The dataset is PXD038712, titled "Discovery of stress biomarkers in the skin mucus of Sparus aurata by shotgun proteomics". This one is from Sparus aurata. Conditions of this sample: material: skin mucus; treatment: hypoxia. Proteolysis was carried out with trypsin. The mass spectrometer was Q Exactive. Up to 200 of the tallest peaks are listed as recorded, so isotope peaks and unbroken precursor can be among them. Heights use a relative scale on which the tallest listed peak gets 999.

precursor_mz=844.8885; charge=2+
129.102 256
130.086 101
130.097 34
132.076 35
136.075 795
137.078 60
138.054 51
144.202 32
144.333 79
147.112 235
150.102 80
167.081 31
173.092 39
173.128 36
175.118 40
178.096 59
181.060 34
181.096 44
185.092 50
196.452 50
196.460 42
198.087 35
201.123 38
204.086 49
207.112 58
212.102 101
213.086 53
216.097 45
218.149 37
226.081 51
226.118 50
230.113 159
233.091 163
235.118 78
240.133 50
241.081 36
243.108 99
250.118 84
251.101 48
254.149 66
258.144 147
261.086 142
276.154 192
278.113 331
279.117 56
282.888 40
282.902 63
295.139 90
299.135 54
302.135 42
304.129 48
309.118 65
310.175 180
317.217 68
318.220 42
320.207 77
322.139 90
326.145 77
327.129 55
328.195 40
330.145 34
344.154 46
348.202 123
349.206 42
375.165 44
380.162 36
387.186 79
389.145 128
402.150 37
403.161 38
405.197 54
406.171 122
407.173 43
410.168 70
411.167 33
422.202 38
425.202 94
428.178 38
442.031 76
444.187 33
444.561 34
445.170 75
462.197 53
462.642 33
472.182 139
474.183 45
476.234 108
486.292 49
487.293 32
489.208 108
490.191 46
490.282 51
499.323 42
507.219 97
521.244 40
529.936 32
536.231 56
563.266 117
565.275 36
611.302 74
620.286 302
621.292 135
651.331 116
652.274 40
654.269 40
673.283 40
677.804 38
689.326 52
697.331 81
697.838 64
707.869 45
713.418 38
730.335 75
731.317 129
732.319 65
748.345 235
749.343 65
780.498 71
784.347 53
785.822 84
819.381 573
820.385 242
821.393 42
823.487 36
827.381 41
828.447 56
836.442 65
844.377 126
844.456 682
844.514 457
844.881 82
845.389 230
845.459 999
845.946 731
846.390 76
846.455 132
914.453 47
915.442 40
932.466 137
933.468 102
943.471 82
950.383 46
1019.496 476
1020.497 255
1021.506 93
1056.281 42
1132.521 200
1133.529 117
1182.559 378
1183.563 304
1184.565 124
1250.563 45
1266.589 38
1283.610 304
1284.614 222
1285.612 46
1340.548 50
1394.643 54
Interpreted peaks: 147.112 is y1 +K, 276.154 is y2 +E, 405.197 is y3 +E, 476.234 is y4 +A, 563.266 is y5 +S, 620.286 is y6 +G, 748.345 is y7 +Q, 819.381 is y8 +A, 932.466 is y9 +L, 1019.496 is y10 +S, 1182.559 is y11 +Y, 1283.610 is y12 +T, 278.113 is b2 +YN, 406.171 is b3 +Q, 507.219 is b4 +T, 129.102 is y1-H2O, 130.086 is y1-NH3, 258.144 is y2-H2O, 387.186 is y3-H2O, 730.335 is y7-H2O, 731.317 is y7-NH3, 914.453 is y9-H2O, 915.442 is y9-NH3, 1394.643 is y13-NH3, 697.331 is y13-H2O²⁺, 261.086 is b2-NH3, 389.145 is b3-NH3, 489.208 is b4-H2O, 490.191 is b4-NH3, 652.274 is b5-H2O, 250.118 is a2, 173.128 is internal SL-CO, 198.087 is internal GSA-H2O, 201.123 is internal SL, 212.102 is internal QT-H2O, 216.097 is internal GSA, 230.113 is internal QT, 233.091 is internal YS-H2O, 243.108 is internal NQ, 251.101 is internal YS, 326.145 is internal NQT-H2O, 344.154 is internal NQT, 136.075 is Imm-Y, 137.078 is Imm-Y M+1, 279.117 is b2 M+1, 407.173 is b3 M+1, 621.292 is y6 M+1, 697.838 is y13-H2O²⁺ M+1, 732.319 is y7-NH3 M+1, 749.343 is y7 M+1, 820.385 is y8 M+1, 821.393 is y8 M+2, 933.468 is y9 M+1, 1020.497 is y10 M+1, 1021.506 is y10 M+2, 1183.563 is y11 M+1, 1184.565 is y11 M+2, 1284.614 is y12 M+1, 1285.612 is y12 M+2
Proposed sequence: YNQTYSLAQGSAEEK (confident, 99%)
Mods: none | Elemental formula: C72H109N19O28 | Monoisotopic mass: 1687.7689 Da | Precursor mass error: -3.8 ppm | Cleavages seen: 13 of 14 | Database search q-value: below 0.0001 | Species: Sparus aurata | Residues whose order the peaks leave open: Y1-N2